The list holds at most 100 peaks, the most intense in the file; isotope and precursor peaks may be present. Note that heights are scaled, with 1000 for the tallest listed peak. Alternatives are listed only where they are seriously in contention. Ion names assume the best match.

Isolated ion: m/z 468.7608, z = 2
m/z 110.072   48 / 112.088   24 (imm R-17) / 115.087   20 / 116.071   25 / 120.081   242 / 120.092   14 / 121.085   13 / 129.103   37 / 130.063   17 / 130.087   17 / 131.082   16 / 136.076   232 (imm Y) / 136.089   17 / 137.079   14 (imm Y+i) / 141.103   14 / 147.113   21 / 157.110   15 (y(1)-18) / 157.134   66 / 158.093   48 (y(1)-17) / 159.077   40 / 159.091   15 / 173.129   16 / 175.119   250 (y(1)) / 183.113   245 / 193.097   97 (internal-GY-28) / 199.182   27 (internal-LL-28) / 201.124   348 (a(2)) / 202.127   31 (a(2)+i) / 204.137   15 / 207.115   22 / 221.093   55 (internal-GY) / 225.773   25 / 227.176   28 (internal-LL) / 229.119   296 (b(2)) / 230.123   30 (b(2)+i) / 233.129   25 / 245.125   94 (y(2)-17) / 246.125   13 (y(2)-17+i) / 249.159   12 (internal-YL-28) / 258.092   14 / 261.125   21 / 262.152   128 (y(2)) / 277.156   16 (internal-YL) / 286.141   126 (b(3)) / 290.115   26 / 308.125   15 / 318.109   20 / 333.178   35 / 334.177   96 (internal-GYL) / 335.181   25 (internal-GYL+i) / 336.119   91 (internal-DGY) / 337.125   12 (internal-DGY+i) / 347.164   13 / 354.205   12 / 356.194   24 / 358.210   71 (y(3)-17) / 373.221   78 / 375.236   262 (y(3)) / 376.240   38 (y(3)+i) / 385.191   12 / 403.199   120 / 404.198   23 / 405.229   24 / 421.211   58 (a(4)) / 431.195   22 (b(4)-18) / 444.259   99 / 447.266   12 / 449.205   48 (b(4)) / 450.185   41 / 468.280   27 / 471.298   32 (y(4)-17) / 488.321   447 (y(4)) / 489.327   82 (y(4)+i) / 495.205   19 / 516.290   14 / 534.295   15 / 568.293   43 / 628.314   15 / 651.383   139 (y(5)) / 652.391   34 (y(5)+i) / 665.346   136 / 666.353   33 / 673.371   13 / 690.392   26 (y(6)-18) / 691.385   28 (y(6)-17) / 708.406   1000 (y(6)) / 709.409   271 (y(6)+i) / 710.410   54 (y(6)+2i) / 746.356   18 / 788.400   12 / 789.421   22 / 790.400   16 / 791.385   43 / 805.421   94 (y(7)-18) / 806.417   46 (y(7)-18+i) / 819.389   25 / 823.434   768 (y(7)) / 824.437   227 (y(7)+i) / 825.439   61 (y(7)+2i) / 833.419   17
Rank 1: LDGYLLSR (confidence 99%)
Calculated monoisotopic mass: 935.5076 Da
Matched intensity: 74%
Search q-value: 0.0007
Precursor neutral mass: 935.507 Da
Residues the ladder does not order: none

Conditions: Material from Triticum aestivum was analysed. The enzyme used for digestion was trypsin. Note that fragmentation was by HCD.